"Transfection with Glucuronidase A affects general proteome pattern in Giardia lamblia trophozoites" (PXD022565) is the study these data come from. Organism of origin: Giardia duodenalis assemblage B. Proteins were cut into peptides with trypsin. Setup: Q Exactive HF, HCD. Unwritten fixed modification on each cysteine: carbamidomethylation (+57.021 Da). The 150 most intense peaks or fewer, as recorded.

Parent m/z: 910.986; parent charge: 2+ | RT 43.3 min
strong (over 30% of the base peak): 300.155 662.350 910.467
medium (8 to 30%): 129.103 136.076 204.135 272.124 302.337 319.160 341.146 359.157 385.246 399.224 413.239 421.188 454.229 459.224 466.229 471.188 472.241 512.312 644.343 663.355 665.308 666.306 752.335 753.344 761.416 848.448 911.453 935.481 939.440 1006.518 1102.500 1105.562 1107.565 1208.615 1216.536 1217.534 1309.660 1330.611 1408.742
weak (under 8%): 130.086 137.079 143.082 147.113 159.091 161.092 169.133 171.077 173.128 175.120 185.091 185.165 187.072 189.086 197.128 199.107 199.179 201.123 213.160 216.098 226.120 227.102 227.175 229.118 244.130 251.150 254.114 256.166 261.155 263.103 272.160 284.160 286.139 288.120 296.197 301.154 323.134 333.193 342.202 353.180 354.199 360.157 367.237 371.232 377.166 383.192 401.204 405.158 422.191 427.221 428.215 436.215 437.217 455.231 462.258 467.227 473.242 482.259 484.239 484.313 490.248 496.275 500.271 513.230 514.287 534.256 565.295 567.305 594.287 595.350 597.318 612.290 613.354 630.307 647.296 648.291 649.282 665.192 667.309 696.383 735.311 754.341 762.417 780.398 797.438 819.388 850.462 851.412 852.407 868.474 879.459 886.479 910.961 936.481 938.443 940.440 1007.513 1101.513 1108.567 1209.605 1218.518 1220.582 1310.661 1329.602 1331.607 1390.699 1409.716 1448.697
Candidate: ADIIVTTTASSVPVFDGK (0.99)
PTMs: none
Molecular formula: C81H133N19O28
Matched intensity: 46%
Observed mass: 1819.957 Da
Order not fixed by the main ion series: A1-D2
Fragment ions: 129.103 is y1-H2O, 130.086 is y1-NH3, 147.113 is y1, 169.133 is int(VP-CO), 173.128 is int(VT-CO), 185.165 is int(IV-CO), 187.072 is b2, 197.128 is int(VP), 199.179 is int(II-CO), 201.123 is int(VT), 204.135 is y2, 213.160 is int(IV), 227.175 is int(II), 229.118 is int(DI), 263.103 is int(FD), 272.160 is a3, 284.160 is int(SVP), 296.197 is int(VPV), 300.155 is b3, 319.160 is y3, 342.202 is int(DII), 385.246 is a4, 413.239 is b4, 459.224 is int(PVFD), 466.229 is y4, 484.313 is a5, 512.312 is b5, 565.295 is y5, 595.350 is b6-H2O, 613.354 is b6, 644.343 is y6-H2O, 662.350 is y6, 663.355 is y6 M+1, 761.416 is y7, 762.417 is y7 M+1, 797.438 is b8-H2O, 848.448 is y8, 868.474 is b9-H2O, 886.479 is b9, 935.481 is y9, 936.481 is y9 M+1, 1006.518 is y10, 1007.513 is y10 M+1, 1107.565 is y11, 1108.567 is y11 M+1, 1208.615 is y12, 1309.660 is y13, 1310.661 is y13 M+1, 1408.742 is y14
Apparently also in the isolation window: STTSLIDYSVSPFCNK [z=2] - 189.086 is b2, 261.155 is y2, 377.166 is b4, 421.188 is y3, 490.248 is b5, 665.308 is y5, 752.335 is y6, 851.412 is y7, 938.443 is y8, 1216.536 is y10